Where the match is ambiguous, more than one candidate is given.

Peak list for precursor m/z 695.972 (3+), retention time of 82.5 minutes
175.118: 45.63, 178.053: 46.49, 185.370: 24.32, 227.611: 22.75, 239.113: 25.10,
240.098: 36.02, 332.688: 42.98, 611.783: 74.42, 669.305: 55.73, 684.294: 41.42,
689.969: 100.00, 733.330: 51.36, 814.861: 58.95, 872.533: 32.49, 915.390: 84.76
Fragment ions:
175.118 y1
332.688 y4^2
611.783 y9^2
669.305 y10^2
733.330 y11^2
814.861 y12^2
915.390 y14^2
239.113 b2-H2O
240.098 b2-NH3
689.969 precursor-H2O^3
Candidate sequences:
1. QQSNYQDEQGEDWRFR - good, 90%
Mods: none | Matched intensity: 77% | Backbone bonds with an ion: 7 of 15 | Source protein: Centrosomal protein of 128 kDa (CEP128, Q6ZU80) | Residues: 336-351 | Measured neutral mass: 2084.894 Da

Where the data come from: Species in the dataset: Homo sapiens and Mus musculus. Protein digestion was performed with trypsin. The instrument used was Q Exactive.